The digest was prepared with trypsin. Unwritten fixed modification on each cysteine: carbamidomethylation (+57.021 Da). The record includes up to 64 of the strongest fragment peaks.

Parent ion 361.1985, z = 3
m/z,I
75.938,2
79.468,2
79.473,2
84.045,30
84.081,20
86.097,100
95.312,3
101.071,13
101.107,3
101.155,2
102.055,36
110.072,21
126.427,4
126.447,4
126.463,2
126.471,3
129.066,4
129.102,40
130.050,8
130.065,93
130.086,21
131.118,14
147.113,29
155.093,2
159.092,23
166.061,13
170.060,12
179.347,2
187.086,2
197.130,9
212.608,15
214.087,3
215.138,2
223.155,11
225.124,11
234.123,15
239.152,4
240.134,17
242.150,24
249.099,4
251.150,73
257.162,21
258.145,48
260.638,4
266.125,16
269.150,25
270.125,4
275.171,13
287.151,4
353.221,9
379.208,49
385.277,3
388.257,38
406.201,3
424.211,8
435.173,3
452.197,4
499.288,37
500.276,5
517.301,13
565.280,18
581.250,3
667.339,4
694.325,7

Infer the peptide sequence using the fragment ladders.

Converting the precursor at m/z 361.1985 (3+) to neutral mass gives 1080.574 Da.

y ladder from the C-terminus, baseline water + proton = 19.018:
y1 147.113: +128.095 = K
y2 275.171: +128.058 = Q
y3 388.257: +113.086 = L/I
y4 517.301: +129.044 = E
Gap from the last y ion to MH+: 564.28 = an unassigned stretch

b series, N-terminal residue first, counted from a proton (1.007):
b2 251.150: +250.143 = perhaps H + L/I (order unknown)
b3 379.208: +128.058 = Q
b4 565.280: +186.072 = W
b5 694.325: +129.045 = E
Last b -> MH+ - H2O (whole peptide): 369.25 = an unassigned stretch

The steps fix <250.143>QWELQK, where a mass stands for residues that they leave open. Read L as L or I.

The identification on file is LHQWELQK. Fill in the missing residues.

The gap of 250.143 is LH, calculated 250.143.
The whole peptide comes to 1080.572 Da, against 1080.574 measured.

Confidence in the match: 99%
Assigned peaks: [(84.045, "immonium E-H2O"), (84.081, "immonium K-NH3"), (86.097, "immonium L/I"), (101.071, "immonium Q"), (101.107, "immonium K"), (102.055, "immonium E"), (110.072, "immonium H"), (129.102, "y1-H2O"), (130.086, "y1-NH3"), (147.113, "y1"), (159.092, "immonium W"), (223.155, "a2"), (242.150, "internal LQ"), (251.150, "b2"), (257.162, "y2-H2O"), (258.145, "y2-NH3"), (266.125, "internal HQ"), (275.171, "y2"), (379.208, "b3"), (388.257, "y3"), (499.288, "y4-H2O"), (500.276, "y4-NH3"), (517.301, "y4"), (565.280, "b4"), (581.250, "internal HQWE"), (694.325, "b5")]